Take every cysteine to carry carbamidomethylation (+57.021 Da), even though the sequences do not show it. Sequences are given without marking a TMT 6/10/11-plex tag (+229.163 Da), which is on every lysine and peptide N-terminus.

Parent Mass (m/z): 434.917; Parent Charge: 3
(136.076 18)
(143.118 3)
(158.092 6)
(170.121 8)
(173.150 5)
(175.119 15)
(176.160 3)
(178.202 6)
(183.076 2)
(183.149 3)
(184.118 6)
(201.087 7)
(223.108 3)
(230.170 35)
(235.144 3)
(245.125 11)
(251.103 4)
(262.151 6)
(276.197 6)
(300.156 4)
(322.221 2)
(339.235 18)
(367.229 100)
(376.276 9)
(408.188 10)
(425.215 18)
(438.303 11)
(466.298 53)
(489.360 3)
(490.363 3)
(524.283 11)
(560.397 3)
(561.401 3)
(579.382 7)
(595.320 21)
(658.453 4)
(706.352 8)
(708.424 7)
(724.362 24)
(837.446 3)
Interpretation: HVIEAVYSR - 0.99
Calculated monoisotopic mass: 1301.7295 Da
Backbone bonds with an ion: 8 of 8
Protein's organism: Mus musculus
Order not fixed by the main ion series: none
Annotation:
136.076	immonium Y
158.092	y1-NH3
175.119	y1
183.076	EA-H2O internal
184.118	b1 2+
201.087	EA internal
223.108	YS-CO internal
230.170	tag ion
245.125	y2-NH3
251.103	YS internal
262.151	y2
300.156	EAV internal
339.235	a1
367.229	b1
408.188	y3-NH3
425.215	y3
438.303	a2
466.298	b2
524.283	y4
579.382	b3
595.320	y5
706.352	y6-H2O
708.424	b4
724.362	y6
837.446	y7

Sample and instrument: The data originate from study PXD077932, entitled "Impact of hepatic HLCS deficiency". Sample origin: Mus musculus. Conditions of this sample: run type: fraction series; material: liver; genotype: Hlcs floxed; time: 24 h fasted; tmt mix: eGFP-injected control and iCre-injected Hlcs liver knockout; fraction: 5. Proteolysis was carried out with trypsin. Mass spectrometer: Orbitrap Fusion Lumos. Fragmentation method: HCD.